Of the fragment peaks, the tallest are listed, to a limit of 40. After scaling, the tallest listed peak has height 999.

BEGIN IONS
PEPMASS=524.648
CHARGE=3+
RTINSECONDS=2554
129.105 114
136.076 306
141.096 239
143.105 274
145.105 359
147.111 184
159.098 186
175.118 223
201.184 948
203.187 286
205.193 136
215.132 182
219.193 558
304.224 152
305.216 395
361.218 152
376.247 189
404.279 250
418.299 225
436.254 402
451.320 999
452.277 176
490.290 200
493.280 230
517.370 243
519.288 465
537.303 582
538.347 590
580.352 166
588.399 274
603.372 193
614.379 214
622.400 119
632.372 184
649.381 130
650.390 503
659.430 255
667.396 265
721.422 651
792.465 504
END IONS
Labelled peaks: y1 at 451.320, b4 at 721.422, y2 at 538.347, b2 at 537.303, b5 at 792.465, b3 at 650.390, b2-H2O at 519.288, b1 at 436.254, intact tag at 305.216, y3 at 667.396, b3-H2O at 632.372, y3-H2O at 649.381, a3 at 622.400
Peptide candidates:
- [+304.2054]-MTIAALESK[+304.2054] 0.99
Intensity explained: 46%
Source protein: Myosin-14 (MYH14, Q7Z406)
Protein's organism: Homo sapiens
Neutral mass: 1570.922 Da
Order not shown by the fragments: none

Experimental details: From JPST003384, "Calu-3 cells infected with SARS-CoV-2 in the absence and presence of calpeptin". Taxon: Homo sapiens. Sample conditions: strain: Calu-3; material: cells. Peptides were produced with trypsin as the protease. Recorded on TripleTOF 5600.